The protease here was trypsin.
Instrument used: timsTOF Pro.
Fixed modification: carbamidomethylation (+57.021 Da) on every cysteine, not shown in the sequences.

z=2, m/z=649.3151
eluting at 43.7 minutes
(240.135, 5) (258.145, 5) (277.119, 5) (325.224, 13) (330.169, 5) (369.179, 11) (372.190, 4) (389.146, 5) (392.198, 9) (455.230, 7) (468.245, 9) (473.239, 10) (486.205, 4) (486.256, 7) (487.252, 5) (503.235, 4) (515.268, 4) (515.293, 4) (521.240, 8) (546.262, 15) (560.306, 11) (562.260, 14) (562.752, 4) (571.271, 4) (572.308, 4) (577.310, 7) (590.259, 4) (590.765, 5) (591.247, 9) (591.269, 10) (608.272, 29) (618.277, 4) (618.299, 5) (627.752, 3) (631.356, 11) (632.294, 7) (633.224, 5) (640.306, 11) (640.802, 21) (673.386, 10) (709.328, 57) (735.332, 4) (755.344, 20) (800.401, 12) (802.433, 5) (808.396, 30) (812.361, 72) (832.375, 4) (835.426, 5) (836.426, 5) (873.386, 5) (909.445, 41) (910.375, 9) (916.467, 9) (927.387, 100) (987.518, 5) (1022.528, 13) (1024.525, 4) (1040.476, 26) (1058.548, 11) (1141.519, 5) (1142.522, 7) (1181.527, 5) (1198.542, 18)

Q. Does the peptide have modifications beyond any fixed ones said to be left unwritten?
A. No, nothing to report.

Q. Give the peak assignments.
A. y8 (927.387), y7 (812.361), y5 (608.272), y9 (1040.476), parent-17^2 (640.802), y6 (755.344), y11 (1198.542), y10-18^2 (562.260), parent-18^2 (640.306), y11-17^2 (591.269), y3 (392.198), b5-18 (468.245), y5-17 (591.247), y4 (521.240), b5 (486.256), b3-18 (240.135), b3 (258.145), y11-17 (1181.527), y10 (1141.519), y11-18^2 (590.765), internal TLD (330.169), y4-18 (503.235), y5-18 (590.259), y10-17^2 (562.752), y10^2 (571.271)

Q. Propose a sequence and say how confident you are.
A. VGTLDGFSENMK
Conf.: 90%
Next best: none

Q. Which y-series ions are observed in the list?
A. y3, y4, y5, y6, y7, y8, y9, y10 and y11.

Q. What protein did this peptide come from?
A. Leucine-rich repeat-containing protein 23 (EDS130_LOCUS7759, A0A813WNM5, Adineta ricciae), residues 233 to 244; the same sequence is also encoded elsewhere (other genes: 6).

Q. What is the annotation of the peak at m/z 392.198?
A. That peak, m/z 392.198, is y3: the last 3 residues (NMK), charge 1+.

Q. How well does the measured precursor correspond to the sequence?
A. Using the theoretical m/z of 649.3083, one obtains an error of +10.5 ppm.